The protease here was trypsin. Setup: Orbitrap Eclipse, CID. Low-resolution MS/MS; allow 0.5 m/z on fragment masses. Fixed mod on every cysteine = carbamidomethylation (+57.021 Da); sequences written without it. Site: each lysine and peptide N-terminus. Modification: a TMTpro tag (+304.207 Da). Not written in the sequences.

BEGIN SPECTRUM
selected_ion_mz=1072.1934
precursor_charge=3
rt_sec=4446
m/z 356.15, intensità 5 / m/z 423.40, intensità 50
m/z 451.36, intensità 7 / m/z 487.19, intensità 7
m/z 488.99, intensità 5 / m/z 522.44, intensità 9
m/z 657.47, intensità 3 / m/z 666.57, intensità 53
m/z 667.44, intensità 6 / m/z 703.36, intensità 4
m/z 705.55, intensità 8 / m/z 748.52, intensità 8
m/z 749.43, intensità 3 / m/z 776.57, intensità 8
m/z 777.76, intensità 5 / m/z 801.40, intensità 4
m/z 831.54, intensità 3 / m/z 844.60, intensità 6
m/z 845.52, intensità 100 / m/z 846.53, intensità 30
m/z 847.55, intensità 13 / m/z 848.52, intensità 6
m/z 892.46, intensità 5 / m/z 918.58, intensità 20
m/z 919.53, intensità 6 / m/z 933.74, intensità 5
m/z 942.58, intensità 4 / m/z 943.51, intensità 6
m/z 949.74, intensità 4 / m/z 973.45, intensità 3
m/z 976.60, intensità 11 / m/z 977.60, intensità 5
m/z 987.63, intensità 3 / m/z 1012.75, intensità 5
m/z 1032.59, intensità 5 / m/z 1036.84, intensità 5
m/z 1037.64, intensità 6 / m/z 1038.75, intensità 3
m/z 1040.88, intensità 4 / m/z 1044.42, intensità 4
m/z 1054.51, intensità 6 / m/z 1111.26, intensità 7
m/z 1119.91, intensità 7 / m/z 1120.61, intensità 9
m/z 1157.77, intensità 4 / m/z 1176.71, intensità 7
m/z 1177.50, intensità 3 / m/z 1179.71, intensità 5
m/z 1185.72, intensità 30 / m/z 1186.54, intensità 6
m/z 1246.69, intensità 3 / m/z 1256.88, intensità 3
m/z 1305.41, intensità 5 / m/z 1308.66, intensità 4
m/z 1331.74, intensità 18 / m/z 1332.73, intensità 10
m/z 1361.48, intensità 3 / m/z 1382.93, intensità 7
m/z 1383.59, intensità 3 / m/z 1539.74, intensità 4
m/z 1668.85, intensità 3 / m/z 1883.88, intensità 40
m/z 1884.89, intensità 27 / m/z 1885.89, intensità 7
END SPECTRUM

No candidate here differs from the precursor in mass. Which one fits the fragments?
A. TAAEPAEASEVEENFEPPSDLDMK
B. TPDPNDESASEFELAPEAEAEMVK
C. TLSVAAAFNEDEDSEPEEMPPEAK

Answer: C, TLSVAAAFNEDEDSEPEEMPPEAK.

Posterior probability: 99%
Assignments: 423.40: y5(2+); 451.36: y1; 488.99: y6(2+); 522.44: y2; 666.57: y9(2+); 705.55: b4; 748.52: y4; 749.43: y4 isotope; 776.57: b5; 777.76: b5 isotope; 845.52: y5; 846.53: y5 isotope; 918.58: b7; 919.53: b7 isotope; 942.58: b15(2+); 976.60: y6; 977.60: y6 isotope; 1037.64: a8; 1179.71: b9; 1185.72: b19(2+); 1246.69: y20-18(2+); 1305.41: y21(2+); 1308.66: b10; 1331.74: y9; 1332.73: y9 isotope; 1883.88: b15; 1884.89: b15 isotope